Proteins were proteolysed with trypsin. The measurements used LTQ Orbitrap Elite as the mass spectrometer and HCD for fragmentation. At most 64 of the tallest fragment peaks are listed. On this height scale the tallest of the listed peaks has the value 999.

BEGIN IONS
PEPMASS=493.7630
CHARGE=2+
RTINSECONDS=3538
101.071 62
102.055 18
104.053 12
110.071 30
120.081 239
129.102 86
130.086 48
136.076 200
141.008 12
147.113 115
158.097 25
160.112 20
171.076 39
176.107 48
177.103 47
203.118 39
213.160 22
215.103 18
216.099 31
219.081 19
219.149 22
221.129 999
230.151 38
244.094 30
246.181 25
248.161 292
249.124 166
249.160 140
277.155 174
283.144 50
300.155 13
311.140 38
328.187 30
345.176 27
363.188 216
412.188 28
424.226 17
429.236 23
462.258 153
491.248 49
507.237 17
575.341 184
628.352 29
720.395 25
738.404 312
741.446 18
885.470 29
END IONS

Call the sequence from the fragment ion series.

The uncharged mass of the precursor at m/z 493.7630 (2+) is 985.511 Da.

From the C-terminus, the y series, with water plus one proton (19.018) as its origin:
y1 147.113: +128.095 = K
y2 248.161: +101.048 = T
y3 363.188: +115.027 = D
y4 462.258: +99.070 = V
y5 575.341: +113.083 = L/I
y6 738.404: +163.063 = Y
y7 885.470: +147.066 = F
End of the y ladder to MH+: 101.05 = T

b series (read from the N-terminus; start 1.007, a proton):
b2 249.124: +248.117 = a gap that may be F + T (this step gives no order)
b3 412.188: +163.064 = Y

Answer: the peptide is TFYLVDTK, with calculated mass 985.512 Da. The steps do not tell L from I, so the letters chosen there are not shown by the ladders.

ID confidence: secure
Peak identities: 120.081 F immonium; 129.102 y1-H2O; 130.086 y1-NH3; 136.076 Y immonium; 147.113 y1; 213.160 LV internal; 215.103 VD internal; 221.129 a2; 230.151 y2-H2O; 248.161 y2; 249.124 b2; 249.160 YL-CO internal; 277.155 YL internal; 283.144 FY-CO internal; 311.140 FY internal; 328.187 LVD internal; 345.176 y3-H2O; 363.188 y3; 412.188 b3; 424.226 FYL internal; 429.236 LVDT internal; 462.258 y4; 491.248 YLVD internal; 575.341 y5; 720.395 y6-H2O; 738.404 y6; 885.470 y7